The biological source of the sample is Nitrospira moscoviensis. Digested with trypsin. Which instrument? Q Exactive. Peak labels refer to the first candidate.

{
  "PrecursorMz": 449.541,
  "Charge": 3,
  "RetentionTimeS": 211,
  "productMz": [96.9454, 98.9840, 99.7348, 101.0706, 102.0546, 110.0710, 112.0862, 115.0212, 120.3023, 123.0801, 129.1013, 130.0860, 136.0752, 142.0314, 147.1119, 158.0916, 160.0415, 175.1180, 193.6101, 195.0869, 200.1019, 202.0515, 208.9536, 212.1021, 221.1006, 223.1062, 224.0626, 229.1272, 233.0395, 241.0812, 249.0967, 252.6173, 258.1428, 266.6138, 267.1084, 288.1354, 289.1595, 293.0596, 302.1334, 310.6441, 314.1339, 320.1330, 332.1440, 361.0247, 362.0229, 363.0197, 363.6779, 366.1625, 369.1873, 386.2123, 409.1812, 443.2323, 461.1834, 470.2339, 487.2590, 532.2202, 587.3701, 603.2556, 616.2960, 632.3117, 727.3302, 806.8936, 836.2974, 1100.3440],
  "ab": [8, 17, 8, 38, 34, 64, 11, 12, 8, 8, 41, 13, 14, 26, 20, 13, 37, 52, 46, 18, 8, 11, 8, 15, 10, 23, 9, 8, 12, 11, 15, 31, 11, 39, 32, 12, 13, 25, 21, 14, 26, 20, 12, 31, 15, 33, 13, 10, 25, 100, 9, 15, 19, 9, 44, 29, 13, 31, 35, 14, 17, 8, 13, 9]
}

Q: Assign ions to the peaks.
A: y1 = 175.1180 | y2 = 289.1595 | y3 = 386.2123 | y3^2 = 193.6101 | y4 = 487.2590 | y5 = 616.2960 | b2 = 195.0869 | b3 = 332.1440 | b4 = 461.1834 | b5 = 532.2202 | b5^2 = 266.6138 | b6 = 603.2556 | b6^2 = 302.1334 | b7^2 = 366.1625 | y1-NH3 = 158.0916 | y3-NH3 = 369.1873 | y4-NH3 = 470.2339 | y6-NH3 = 727.3302 | y6-H2O^2 = 363.6779 | b3-H2O = 314.1339 | internal AQ = 200.1019 | internal PN = 212.1021 | internal HE-H2O = 249.0967 | internal HE = 267.1084 | internal HEAA = 409.1812 | imm Q = 101.0706 | imm E = 102.0546 | imm H = 110.0710 | imm R-NH3 = 112.0862

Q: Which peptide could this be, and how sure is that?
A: {"GHHEAAQETPNR": "99%"}

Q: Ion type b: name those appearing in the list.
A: b2, b3, b4, b5, b6 and b7.

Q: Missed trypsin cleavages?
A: There are none.